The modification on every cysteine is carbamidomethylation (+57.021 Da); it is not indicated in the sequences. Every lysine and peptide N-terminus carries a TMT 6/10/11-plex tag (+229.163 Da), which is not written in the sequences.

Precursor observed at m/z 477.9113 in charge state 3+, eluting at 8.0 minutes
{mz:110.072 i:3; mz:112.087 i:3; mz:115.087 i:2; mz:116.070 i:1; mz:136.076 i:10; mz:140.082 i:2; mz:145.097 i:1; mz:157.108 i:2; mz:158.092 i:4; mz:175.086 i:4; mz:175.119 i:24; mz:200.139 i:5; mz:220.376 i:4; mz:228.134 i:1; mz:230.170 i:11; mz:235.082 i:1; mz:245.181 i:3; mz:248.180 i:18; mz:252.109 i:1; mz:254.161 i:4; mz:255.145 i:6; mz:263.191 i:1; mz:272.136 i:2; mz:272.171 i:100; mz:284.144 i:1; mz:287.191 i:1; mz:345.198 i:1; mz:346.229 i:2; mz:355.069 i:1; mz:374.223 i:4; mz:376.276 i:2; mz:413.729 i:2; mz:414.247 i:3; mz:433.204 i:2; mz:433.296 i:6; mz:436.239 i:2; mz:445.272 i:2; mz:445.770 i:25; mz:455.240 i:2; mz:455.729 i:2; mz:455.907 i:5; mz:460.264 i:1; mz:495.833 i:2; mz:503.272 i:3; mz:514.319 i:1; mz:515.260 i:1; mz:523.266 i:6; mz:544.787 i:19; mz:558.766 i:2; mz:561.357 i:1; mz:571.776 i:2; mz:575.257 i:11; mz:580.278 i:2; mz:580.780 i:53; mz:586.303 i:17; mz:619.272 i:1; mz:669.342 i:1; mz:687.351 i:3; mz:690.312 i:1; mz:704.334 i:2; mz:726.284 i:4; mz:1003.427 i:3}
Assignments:
imm R-NH3 112.09
y1-H2O 157.11
y1-NH3 158.09
y1 175.12
whole tag 230.17
y2-H2O 254.16
y2-NH3 255.15
RD internal 272.14
y2 272.17
b1 287.19
a2 346.23
b2 374.22
b7^2+ 523.27
b8-H2O^2+ 571.78
DTW[Oxidation]R internal 575.26
b8^2+ 580.78
b4 586.30
b5-H2O 669.34
b5 687.35
Candidate: GSPDTW[Oxidation]RDPR, 0.75

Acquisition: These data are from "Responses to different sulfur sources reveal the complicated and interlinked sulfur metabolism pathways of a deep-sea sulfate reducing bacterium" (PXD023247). Organism(s): Oceanidesulfovibrio marinus. Experimental condition: run type: fraction series; strain: CS1; material: cells. Enzymatic digestion was performed using trypsin. Acquired on Q Exactive Plus with HCD.